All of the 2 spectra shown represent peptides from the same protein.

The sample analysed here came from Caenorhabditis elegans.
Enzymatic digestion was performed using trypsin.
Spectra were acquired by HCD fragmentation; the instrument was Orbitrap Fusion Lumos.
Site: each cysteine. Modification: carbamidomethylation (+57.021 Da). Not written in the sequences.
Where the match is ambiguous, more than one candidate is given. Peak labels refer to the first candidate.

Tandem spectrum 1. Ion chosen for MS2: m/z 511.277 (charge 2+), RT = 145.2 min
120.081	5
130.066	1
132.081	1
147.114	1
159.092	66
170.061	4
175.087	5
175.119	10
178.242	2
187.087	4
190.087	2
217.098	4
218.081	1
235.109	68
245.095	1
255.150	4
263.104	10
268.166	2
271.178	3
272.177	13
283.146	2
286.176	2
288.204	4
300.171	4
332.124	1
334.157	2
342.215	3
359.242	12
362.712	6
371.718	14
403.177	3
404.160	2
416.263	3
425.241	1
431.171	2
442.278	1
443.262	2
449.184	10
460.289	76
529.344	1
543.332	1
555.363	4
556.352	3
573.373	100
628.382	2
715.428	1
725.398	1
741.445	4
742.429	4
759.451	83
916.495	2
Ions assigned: y1 (175.12), y2 (288.20), y3 (359.24), y4 (460.29), y5 (573.37), y6 (759.45), b2 (263.10), b3 (449.18), y2-NH3 (271.18), y3-NH3 (342.22), y4-H2O (442.28), y4-NH3 (443.26), y5-H2O (555.36), y5-NH3 (556.35), y6-H2O (741.45), y6-NH3 (742.43), y6-NH3++ (371.72), b2-H2O (245.10), b3-H2O (431.17), a2 (235.11), internal-LTA-H2O (268.17), internal-WL-CO (272.18), internal-LTA (286.18), internal-WL (300.17), internal-FW (334.16), immonium F (120.08), immonium W (159.09)
Best hit: DFWLTALR
Probability: 0.99

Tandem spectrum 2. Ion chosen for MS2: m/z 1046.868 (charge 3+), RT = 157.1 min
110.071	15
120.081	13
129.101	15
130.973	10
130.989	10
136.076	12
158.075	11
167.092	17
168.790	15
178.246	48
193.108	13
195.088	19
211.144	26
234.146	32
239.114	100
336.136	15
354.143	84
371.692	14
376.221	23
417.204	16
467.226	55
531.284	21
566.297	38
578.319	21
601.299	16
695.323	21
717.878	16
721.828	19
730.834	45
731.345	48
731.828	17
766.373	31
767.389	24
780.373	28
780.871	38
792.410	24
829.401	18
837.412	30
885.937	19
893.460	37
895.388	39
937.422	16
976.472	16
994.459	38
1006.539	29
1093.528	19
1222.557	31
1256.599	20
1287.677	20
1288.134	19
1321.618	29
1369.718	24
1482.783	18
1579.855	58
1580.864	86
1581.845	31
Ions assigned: y2 (234.15), y4 (376.22), y6 (578.32), y8 (792.41), y9 (893.46), y10 (1006.54), y13 (1369.72), y14 (1482.78), y15 (1579.86), b2 (239.11), b3 (354.14), b4 (467.23), b5 (566.30), b7 (766.37), b8 (837.41), b13++ (730.83), b14++ (780.37), y1-H2O (129.10), b3-H2O (336.14), b13-H2O++ (721.83), b18-H2O++ (976.47), internal-PI (211.14), immonium H (110.07), immonium Y (136.08), b14++ M+1 (780.87), y15 M+1 (1580.86)
Best hit: THDLVAEAIEEHDVPILSYLTDVTTAASK
Probability: 0.99

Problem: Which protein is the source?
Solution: Nucleosome assembly protein 1-like 1 (nap-1, Q19007).

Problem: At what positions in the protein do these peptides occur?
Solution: DFWLTALR (115-122), THDLVAEAIEEHDVPILSYLTDVTTAASK (123-151).

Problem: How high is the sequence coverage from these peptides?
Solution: 37 of the 316 residues, or 12%.